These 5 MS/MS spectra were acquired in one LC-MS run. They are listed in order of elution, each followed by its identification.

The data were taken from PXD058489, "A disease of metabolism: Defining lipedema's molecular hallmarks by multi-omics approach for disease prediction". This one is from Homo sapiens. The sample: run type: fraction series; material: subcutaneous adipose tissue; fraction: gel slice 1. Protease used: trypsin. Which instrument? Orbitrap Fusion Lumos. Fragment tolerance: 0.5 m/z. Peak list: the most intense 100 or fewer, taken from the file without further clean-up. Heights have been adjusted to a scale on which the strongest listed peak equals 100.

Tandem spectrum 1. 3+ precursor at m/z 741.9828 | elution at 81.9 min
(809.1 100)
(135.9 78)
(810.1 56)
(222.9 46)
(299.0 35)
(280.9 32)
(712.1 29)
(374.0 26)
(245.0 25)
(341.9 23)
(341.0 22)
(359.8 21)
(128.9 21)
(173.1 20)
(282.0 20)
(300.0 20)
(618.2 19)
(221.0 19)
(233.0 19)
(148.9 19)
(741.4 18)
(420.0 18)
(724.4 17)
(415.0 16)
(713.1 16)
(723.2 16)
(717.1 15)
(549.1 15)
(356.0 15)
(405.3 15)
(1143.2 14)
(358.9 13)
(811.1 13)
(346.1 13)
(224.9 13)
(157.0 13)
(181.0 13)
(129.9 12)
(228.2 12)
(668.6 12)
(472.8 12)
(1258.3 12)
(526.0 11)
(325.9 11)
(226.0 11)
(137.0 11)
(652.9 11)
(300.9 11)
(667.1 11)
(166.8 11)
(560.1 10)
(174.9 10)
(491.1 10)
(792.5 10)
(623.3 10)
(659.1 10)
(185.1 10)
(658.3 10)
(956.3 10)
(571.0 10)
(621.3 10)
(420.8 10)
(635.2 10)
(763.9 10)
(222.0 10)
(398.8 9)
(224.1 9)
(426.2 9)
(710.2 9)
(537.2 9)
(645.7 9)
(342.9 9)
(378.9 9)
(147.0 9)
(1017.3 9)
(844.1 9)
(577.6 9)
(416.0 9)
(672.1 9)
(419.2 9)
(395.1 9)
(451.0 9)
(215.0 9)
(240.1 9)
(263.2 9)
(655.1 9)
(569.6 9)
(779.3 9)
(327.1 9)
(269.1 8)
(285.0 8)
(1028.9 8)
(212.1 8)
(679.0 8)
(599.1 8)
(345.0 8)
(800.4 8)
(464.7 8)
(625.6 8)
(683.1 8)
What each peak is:
mz,ion
174.9,y1 +R
420.0,y4 +SAS
549.1,y5 +E
712.1,y6 +Y
809.1,y7 +P
1143.2,y11
569.6,b10++
157.0,y1-H2O
222.9,a2
135.9,imm(Y)
713.1,y6 M+1
810.1,y7 M+1
Best hit: SYPM(ox)EPM(ox)VNGGGYPYESASR - 90%
Mods: oxidation on M4 and oxidation on M7 | Share of listed intensity explained: 27% | Backbone bonds with an ion: 7 of 19

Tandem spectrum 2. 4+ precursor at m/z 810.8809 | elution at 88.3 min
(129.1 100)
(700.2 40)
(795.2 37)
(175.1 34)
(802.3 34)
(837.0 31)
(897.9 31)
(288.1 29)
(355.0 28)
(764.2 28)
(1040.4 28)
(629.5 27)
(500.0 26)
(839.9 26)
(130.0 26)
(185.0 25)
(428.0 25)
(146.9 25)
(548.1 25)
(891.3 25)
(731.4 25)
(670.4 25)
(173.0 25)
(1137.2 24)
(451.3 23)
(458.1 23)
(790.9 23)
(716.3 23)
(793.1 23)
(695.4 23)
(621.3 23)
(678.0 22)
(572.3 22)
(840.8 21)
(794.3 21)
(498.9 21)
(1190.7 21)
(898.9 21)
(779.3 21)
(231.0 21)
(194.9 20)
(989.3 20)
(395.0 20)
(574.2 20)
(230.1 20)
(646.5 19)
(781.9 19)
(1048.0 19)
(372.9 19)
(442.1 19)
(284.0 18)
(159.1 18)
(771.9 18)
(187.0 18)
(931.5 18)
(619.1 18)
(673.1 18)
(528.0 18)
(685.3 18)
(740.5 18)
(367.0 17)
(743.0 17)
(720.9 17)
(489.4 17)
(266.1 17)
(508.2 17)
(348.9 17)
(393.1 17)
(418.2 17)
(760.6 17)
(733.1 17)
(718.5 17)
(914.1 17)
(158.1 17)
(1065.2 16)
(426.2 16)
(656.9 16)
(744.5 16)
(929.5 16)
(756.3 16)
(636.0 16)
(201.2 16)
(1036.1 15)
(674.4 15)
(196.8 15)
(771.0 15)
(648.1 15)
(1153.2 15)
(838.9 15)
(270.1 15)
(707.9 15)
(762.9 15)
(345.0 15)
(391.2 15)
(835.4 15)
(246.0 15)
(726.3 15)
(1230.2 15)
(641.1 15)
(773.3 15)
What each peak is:
mz,ion
175.1,y1 +R
288.1,y2 +L
764.2,y6
837.0,y14++
395.0,b4
1040.4,b10
270.1,y2-H2O
173.0,a2
230.1,a3
1230.2,y21++ or b23-H2O++
Best hit: EAGHGTTKEEITKDAEGLDEIDHAEM(ox)ELR - 95%
Mods: oxidation on M26 | Share of listed intensity explained: 12% | Backbone bonds with an ion: 6 of 28

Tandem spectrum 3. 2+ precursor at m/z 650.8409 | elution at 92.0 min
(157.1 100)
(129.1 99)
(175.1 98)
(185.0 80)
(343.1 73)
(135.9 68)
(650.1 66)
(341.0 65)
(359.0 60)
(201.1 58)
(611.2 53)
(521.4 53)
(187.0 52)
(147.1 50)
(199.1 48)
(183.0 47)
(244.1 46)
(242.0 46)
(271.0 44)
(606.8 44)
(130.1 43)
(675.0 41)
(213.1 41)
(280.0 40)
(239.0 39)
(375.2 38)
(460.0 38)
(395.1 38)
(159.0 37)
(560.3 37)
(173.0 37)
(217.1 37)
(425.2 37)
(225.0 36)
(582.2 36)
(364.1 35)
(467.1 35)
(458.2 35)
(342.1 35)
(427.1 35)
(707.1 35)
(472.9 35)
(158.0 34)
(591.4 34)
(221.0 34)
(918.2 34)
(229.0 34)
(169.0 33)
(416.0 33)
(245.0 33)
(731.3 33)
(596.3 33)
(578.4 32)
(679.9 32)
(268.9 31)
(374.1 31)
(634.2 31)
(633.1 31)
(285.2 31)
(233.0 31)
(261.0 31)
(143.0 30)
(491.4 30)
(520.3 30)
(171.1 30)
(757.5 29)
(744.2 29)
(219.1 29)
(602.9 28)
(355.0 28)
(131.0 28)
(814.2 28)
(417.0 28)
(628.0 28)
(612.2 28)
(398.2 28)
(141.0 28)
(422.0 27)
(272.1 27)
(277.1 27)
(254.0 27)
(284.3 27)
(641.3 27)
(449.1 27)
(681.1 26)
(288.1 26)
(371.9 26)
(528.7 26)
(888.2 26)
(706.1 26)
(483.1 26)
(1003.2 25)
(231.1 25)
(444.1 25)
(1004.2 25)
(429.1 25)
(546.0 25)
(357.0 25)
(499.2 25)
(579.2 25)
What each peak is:
mz,ion
147.1,y1 +K
375.2,y3 +DL
560.3,y5 +AN
675.0,y6 +D
888.2,y8 +NV
1003.2,y9 +D
185.0,b2 +AL
395.1,b4-H2O
157.1,a2
499.2,a5
Best hit: ALLDNVDANDLK - 90%
Mods: none | Share of listed intensity explained: 12% | Backbone bonds with an ion: 7 of 11

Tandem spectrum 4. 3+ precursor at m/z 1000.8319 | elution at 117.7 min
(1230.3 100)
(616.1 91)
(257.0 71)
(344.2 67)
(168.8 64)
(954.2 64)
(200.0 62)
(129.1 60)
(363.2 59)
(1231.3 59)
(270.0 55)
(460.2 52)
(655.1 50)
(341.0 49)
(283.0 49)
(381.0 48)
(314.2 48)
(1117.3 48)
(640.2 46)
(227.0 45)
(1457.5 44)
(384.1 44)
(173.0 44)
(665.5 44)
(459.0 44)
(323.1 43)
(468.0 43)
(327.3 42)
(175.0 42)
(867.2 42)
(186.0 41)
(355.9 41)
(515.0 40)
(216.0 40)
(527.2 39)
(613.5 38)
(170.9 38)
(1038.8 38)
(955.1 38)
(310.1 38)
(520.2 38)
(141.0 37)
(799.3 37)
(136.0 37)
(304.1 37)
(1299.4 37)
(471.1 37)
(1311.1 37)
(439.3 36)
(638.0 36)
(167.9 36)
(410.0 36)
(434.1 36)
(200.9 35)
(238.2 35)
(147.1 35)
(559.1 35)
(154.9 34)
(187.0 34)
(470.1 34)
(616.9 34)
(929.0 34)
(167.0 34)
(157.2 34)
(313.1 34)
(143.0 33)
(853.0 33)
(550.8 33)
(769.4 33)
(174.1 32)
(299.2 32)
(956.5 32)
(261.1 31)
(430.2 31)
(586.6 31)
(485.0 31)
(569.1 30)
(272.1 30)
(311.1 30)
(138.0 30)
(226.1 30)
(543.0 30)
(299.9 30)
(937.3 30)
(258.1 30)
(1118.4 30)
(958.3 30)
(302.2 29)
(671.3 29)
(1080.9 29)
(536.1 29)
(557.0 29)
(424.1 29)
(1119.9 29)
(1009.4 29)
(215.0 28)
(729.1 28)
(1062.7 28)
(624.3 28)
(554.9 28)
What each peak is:
mz,ion
175.0,y1 +R
559.1,y5
616.1,y6 +G
867.2,y8 +HN
954.2,y9 +S
1117.3,y10 +Y
1230.3,y11 +L
1457.5,y14 +GAV
729.1,y14++
958.3,y27+++
937.3,y9-NH3
1119.9,y21-H2O++
136.0,imm(Y)
955.1,y9 M+1
1118.4,y10 M+1
1231.3,y11 M+1
Best hit: AGQPATAFSQQDLLDGAVLYSHNGSLSPR - 90%
Mods: none | Share of listed intensity explained: 19% | Backbone bonds with an ion: 9 of 28

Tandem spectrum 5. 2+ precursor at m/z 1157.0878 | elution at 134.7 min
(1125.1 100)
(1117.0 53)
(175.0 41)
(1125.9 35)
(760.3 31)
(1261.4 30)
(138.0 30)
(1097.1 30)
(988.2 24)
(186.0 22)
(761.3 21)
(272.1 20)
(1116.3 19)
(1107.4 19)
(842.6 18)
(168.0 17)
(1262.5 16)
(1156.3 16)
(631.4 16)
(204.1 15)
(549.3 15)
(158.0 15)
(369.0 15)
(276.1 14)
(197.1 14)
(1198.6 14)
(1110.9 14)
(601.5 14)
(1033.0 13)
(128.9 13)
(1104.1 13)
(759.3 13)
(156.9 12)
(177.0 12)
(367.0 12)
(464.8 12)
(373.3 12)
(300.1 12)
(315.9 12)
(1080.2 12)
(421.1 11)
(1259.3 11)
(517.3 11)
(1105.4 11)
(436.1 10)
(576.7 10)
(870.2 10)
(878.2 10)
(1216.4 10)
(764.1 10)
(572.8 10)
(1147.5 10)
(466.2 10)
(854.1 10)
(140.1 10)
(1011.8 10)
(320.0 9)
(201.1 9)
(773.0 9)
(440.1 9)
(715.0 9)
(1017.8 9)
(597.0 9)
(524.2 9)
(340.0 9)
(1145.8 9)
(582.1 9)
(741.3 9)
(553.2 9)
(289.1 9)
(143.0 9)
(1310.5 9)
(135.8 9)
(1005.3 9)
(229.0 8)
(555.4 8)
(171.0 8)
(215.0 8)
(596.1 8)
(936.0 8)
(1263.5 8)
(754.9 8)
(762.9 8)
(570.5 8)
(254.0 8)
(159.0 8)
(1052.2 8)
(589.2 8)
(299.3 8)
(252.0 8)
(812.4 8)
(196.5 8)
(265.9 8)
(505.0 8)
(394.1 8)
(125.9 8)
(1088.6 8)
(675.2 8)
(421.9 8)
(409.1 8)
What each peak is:
mz,ion
175.0,y1 +R
289.1,y2 +N
436.1,y3 +F
549.3,y4 +I
254.0,b2 +RP
466.2,b4 +VL
741.3,b6 +FQ
1261.4,b10
156.9,y1-H2O
158.0,y1-NH3
128.9,a1
135.8,imm(Y)
1262.5,b10 M+1
Best hit: RPVLFQEYLDIDQM(ox)IFNR - 99%
Mods: oxidation on M14 | Share of listed intensity explained: 14% | Backbone bonds with an ion: 8 of 17